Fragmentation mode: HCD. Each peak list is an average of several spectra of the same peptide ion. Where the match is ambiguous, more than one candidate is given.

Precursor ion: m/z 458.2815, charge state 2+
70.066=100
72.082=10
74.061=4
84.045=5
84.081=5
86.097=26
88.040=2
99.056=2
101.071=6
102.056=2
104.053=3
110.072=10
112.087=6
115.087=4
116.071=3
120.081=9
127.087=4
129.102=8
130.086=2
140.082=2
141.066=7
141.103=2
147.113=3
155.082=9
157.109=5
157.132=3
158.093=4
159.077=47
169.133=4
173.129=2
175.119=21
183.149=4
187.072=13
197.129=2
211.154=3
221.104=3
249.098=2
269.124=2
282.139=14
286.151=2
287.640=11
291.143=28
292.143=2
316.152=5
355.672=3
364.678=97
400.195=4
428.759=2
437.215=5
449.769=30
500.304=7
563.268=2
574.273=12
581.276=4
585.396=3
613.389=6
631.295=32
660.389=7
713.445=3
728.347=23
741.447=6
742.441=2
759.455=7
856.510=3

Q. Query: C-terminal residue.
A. The residue is arginine (R).

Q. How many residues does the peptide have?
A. Peptide length = 7 residues.

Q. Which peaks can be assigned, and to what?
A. 175.119 [y1] | 660.389 [y5] | 759.455 [y6] | 500.304 [b4] | 613.389 [b5] | 741.447 [b6] | 157.109 [y1-18] | 158.093 [y1-17] | 286.151 [y2-17] | 585.396 [a5] | 713.445 [a6] | 449.769 [prec-17(2+)] | 72.082 [imm V] | 84.045 [imm Q-17] | 86.097 [imm L/I] | 101.071 [imm Q] | 104.053 [imm M] | 112.087 [imm R-17] | 742.441 [b6 isotope]

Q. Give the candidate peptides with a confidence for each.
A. RVLMLQR, 99%

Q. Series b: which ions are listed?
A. b4, b5 and b6.

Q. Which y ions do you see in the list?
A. y1, y5 and y6.

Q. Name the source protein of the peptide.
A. Dihydroneopterin triphosphate diphosphatase (nudB, P0AFC0), residues 23 to 29.

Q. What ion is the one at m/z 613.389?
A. At m/z 613.389 the ion is b5, which denotes the first 5 residues (RVLML), charge 1+.